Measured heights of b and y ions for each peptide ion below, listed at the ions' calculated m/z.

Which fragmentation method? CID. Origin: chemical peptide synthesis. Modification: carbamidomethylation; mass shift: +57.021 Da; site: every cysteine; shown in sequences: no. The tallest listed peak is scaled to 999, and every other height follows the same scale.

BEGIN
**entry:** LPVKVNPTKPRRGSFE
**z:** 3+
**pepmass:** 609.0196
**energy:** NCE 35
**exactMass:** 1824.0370
n	m/z (Th)	rel_int	label
1	211.144	23	b2
2	310.213	23	b3
3	424.722	23	y7++
4	438.307	23	b4
5	537.376	35	b5
6	539.294	174	y9++
7	587.820	35	y10++
8	644.841	116	y11++
9	694.376	395	y12++
10	751.385	23	y6
11	758.423	999	y13++
12	807.957	732	y14++
13	839.499	23	b15++
14	848.437	12	y7
15	856.484	198	y15++
END

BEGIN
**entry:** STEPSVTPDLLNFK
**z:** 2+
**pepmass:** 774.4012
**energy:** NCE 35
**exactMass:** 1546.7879
n	m/z (Th)	rel_int	label
1	318.130	20	b3
2	408.224	30	y3
3	521.308	30	y4
4	601.283	130	b6
5	615.840	999	y11++
6	634.392	20	y5
7	680.361	140	y12++
8	702.330	110	b7
9	846.472	370	y7
10	947.520	509	y8
11	1027.494	10	b10
12	1046.588	50	y9
13	1133.620	30	y10
14	1140.578	20	b11
15	1230.673	270	y11
END

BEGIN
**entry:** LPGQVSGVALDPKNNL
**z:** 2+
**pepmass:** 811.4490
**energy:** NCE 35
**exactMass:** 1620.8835
n	m/z (Th)	rel_int	label
1	360.188	20	y3
2	396.224	20	b4
3	488.283	30	y4
4	495.293	40	b5
5	564.306	20	y11++
6	582.325	20	b6
7	585.336	949	y5
8	631.859	10	b13++
9	639.346	20	b7
10	688.880	40	b14++
11	700.362	70	y6
12	706.381	40	y14++
13	738.414	120	b8
14	745.902	70	b15++
15	754.907	140	y15++
16	884.484	90	y8
17	922.536	100	b10
18	983.552	20	y9
19	1037.563	999	b11
20	1040.573	40	y10
21	1127.605	90	y11
22	1134.615	10	b12
23	1226.674	30	y12
24	1262.710	40	b13
25	1411.754	10	y14
END

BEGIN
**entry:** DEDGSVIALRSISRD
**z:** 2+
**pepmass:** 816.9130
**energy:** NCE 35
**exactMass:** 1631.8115
n	m/z (Th)	rel_int	label
1	565.338	10	y10++
2	577.294	40	y5
3	608.854	10	y11++
4	628.828	40	b12++
5	637.365	999	y12++
6	694.878	170	y13++
7	716.310	40	b7
8	750.394	270	b14++
9	759.400	819	y14++
10	900.431	100	b9
11	1056.532	20	b10
12	1256.648	20	b12
END

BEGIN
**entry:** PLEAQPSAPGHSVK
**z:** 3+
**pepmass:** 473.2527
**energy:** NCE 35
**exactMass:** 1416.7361
n	m/z (Th)	rel_int	label
1	147.113	10	y1
2	167.110	60	y3++
3	211.144	90	b2
4	235.640	10	y4++
5	312.677	619	y6++
6	333.213	30	y3
7	340.187	120	b3
8	348.195	160	y7++
9	411.224	70	b4
10	440.238	450	y9++
11	504.267	20	y10++
12	527.294	60	y5
13	539.282	480	b5
14	543.272	30	b11++
15	586.788	70	b12++
16	604.307	350	y12++
17	624.346	999	y6
18	636.335	30	b6
19	660.849	110	y13++
20	695.383	200	y7
21	723.367	50	b7
22	782.416	60	y8
23	794.404	140	b8
24	879.468	120	y9
END